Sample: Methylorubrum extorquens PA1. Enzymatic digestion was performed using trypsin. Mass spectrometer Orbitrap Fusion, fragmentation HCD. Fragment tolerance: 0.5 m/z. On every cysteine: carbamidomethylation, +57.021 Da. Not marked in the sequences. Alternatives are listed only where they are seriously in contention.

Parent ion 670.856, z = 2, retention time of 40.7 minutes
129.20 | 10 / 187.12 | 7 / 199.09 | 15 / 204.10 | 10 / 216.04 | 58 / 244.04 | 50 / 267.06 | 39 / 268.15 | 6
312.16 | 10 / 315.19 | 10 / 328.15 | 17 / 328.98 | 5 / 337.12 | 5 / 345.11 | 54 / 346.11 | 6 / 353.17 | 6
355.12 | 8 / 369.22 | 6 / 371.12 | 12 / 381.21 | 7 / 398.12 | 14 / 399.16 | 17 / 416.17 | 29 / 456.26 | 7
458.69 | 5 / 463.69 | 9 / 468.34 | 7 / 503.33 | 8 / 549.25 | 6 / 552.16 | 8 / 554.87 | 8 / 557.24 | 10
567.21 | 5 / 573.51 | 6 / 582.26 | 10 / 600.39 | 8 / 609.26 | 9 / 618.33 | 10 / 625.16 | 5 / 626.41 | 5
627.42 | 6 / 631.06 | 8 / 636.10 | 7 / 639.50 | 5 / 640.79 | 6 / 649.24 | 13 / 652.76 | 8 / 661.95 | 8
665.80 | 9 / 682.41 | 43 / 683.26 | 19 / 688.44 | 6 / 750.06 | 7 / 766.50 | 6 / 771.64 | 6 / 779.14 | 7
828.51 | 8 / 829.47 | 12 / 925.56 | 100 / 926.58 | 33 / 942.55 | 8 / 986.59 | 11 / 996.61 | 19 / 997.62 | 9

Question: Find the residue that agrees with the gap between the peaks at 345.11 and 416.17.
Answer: The residue matching the gap of 71.06 is alanine (A), residue mass 71.04.

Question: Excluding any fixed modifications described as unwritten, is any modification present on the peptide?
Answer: No, nothing to report.

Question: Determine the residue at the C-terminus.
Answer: It is lysine (K).

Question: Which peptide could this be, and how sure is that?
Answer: TNEAPGTIVVDPK - very strong, 99%

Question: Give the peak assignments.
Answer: {"129.20": "y1-H2O", "199.09": "b2-NH3", "216.04": "b2", "244.04": "y2", "328.15": "b3-NH3", "345.11": "b3", "398.12": "b4-H2O", "399.16": "b4-NH3", "416.17": "b4", "552.16": "b6-H2O", "557.24": "y5", "661.95": "precursor-H2O^2", "766.50": "b8-H2O", "828.51": "y8", "925.56": "y9", "926.58": "y9 M+1", "996.61": "y10", "997.62": "y10 M+1"}

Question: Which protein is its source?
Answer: L,D-transpeptidase (BK022_18195, A0A1S1P385), residues 157 to 169; number of other genes with the same peptide: 1.

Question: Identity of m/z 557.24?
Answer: The peak at m/z 557.24 is the ion y5, which here means the last 5 residues (VVDPK), charge 1+.